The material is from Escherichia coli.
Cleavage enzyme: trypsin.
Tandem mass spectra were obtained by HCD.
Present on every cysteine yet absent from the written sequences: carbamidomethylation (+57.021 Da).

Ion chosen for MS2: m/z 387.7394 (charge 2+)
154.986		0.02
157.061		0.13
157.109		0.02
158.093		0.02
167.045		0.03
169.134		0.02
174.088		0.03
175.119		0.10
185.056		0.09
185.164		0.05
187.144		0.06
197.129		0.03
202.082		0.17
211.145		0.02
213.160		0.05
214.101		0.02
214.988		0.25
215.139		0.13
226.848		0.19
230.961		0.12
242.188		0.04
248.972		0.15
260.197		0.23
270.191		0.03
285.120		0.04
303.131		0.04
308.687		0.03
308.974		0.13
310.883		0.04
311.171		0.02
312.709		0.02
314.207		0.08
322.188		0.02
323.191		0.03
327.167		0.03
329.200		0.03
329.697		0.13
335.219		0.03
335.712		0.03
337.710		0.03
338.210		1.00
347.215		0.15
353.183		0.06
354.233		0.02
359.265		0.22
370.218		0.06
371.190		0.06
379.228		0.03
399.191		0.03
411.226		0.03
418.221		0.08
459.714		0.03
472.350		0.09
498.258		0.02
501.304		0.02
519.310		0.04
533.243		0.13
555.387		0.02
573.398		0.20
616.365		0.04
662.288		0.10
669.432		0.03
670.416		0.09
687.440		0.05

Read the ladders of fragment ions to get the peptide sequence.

With a charge of 2+, the precursor at m/z 387.7394 amounts to 773.464 Da as a neutral molecule.

y ions, from the C-terminus, starting at water plus a proton (19.018):
y2 260.197: +241.179 = a gap that may be K + L/I (this step gives no order)
y3 359.265: +99.068 = V
y4 472.350: +113.085 = L/I
y5 573.398: +101.048 = T
y6 687.440: +114.042 = N
Gap from the last y ion to MH+: 87.03 = S

b series from the N-terminal end, starting value H+ (1.007):
b2 202.082: +201.075 = a gap that may be N + S (this step gives no order)
b3 303.131: +101.049 = T

Partial sequence: SNTLV<241.179>. Each L may be isoleucine.

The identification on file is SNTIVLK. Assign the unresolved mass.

The gap of 241.179 is LK, calculated 241.179.
The whole peptide comes to 773.465 Da, against 773.464 measured.

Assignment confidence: 0.99
Annotated peaks:
* 260.197 = y2
* 359.265 = y3
* 472.350 = y4
* 573.398 = y5
* 687.440 = y6
* 202.082 = b2
* 303.131 = b3
* 242.188 = y2-H2O
* 555.387 = y5-H2O
* 669.432 = y6-H2O
* 670.416 = y6-NH3
* 335.219 = y6-H2O²⁺
* 335.712 = y6-NH3²⁺
* 185.056 = b2-NH3
* 285.120 = b3-H2O
* 399.191 = b4-NH3
* 498.258 = b5-NH3
* 174.088 = a2
* 379.228 = p-NH3²⁺
* 314.207 = internal-TIV